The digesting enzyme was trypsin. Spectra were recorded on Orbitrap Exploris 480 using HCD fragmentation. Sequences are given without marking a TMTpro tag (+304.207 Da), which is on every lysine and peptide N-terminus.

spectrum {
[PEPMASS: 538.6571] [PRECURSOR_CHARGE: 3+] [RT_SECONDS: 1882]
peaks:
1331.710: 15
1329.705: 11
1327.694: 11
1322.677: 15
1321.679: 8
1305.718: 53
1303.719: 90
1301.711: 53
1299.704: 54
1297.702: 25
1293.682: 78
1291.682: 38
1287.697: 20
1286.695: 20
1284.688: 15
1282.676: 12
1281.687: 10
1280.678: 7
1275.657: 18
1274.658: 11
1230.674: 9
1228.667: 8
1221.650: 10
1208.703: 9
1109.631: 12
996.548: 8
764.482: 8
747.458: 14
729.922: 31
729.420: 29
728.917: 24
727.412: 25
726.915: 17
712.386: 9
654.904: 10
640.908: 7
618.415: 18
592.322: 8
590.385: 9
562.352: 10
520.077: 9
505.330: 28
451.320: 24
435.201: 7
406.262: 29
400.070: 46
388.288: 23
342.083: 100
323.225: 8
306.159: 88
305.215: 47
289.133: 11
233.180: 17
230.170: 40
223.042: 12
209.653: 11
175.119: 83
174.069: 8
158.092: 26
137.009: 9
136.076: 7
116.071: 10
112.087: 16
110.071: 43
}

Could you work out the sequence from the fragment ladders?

Precursor (3+) at m/z 538.6571: neutral mass 1612.949 Da.

y series read C-terminus first; origin at water plus a proton (19.018):
y1 175.119: +156.101 = R
y2 306.159: +131.040 = M
y3 435.201: +129.042 = E
y5 996.548: +561.347 = tentatively E + K(+304.21), order unknown
y6 1109.631: +113.083 = L/I
y7 1208.703: +99.072 = V
From the last y ion to the intact peptide (MH+): 405.25 = T with the terminal +304.21

The b ladder begins at 1.007 (a proton) and is read from the N-terminus:
b1 406.262: +405.255 = T with the terminal +304.21
b2 505.330: +99.068 = V
b3 618.415: +113.085 = L/I
b4 747.458: +129.043 = E

b 747.458 plus y 435.201 differs from the neutral mass plus two protons by 432.31 = K(+304.21)

The spectrum matches TVLEKEMR, whose calculated mass is 1612.947 Da. Note that the steps do not separate L from I.

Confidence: confident, 99%
Annotation:
y1 175.12
y2 306.16
y3 435.20
y5 996.55
y6 1109.63
y7 1208.70
b1 406.26
b2 505.33
b3 618.42
b4 747.46
b5++ 590.39
b6++ 654.90
y1-NH3 158.09
y2-NH3 289.13
imm R-NH3 112.09
cleaved tag 305.22